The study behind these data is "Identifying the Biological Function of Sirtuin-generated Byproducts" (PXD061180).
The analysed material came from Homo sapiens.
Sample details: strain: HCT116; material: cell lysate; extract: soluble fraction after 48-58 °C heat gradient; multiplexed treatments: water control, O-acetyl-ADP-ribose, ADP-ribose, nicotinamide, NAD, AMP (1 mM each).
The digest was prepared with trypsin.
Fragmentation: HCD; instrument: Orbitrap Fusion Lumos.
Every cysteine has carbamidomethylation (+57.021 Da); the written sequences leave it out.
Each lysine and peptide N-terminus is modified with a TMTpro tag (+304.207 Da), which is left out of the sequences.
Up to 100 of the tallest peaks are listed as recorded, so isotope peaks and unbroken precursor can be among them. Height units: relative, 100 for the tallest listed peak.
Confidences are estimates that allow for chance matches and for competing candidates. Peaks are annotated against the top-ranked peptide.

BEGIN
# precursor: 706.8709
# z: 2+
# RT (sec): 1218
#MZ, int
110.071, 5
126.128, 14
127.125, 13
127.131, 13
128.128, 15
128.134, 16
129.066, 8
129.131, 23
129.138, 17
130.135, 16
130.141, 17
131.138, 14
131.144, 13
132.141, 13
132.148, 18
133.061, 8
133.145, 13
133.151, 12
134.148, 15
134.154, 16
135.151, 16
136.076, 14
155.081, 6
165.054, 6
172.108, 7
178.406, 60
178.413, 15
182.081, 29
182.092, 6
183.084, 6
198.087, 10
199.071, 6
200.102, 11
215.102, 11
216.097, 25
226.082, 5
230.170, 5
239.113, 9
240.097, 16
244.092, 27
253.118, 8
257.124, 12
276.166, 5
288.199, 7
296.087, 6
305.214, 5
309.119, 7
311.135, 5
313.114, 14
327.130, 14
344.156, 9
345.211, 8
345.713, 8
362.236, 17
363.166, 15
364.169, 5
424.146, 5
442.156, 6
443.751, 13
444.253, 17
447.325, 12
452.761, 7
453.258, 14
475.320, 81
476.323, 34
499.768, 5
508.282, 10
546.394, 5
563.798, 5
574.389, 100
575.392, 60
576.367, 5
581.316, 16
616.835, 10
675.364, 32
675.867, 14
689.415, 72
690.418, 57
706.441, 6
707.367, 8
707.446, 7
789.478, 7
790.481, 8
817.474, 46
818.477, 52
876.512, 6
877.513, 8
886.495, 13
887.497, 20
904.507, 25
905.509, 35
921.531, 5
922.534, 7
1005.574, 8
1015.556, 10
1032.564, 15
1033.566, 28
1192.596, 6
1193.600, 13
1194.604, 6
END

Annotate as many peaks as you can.
  182.081 y_1
  253.118 y_2
  362.236 b_1
  475.320 b_2
  574.389 b_3
  689.415 b_4
  817.474 b_5
  904.507 b_6
  1032.564 b_7
  363.166 y_3-H2O
  886.495 b_6-H2O
  447.325 a_2
  546.394 a_3
  789.478 a_5
  876.512 a_6
  344.156 int. QSQ
  136.076 imm Y
  305.214 intact tag
  126.128 tag reporter
  127.125 tag reporter
  127.131 tag reporter
  128.128 tag reporter
  128.134 tag reporter
  129.131 tag reporter
  129.138 tag reporter
  130.135 tag reporter
  130.141 tag reporter
  131.138 tag reporter
  131.144 tag reporter
  132.141 tag reporter
  132.148 tag reporter
  133.145 tag reporter
  133.151 tag reporter
  134.148 tag reporter
  134.154 tag reporter
  135.151 tag reporter
  183.084 y_1 isotope
  364.169 y_3-H2O isotope
  476.323 b_2 isotope
  575.392 b_3 isotope
  690.418 b_4 isotope

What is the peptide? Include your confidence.
GIVDQSQQAY (prob. 0.99)

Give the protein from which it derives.
14-3-3 protein zeta/delta (YWHAZ, P63104), residues 140 to 149.

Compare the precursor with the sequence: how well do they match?
The theoretical value, m/z 706.8707, yields a relative error of +0.3 ppm.

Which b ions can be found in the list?
b1, b2, b3, b4, b5, b6 and b7.

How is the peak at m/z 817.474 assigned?
The identity of the m/z 817.474 peak is b_5: the first 5 residues (GIVDQ), charge 1+.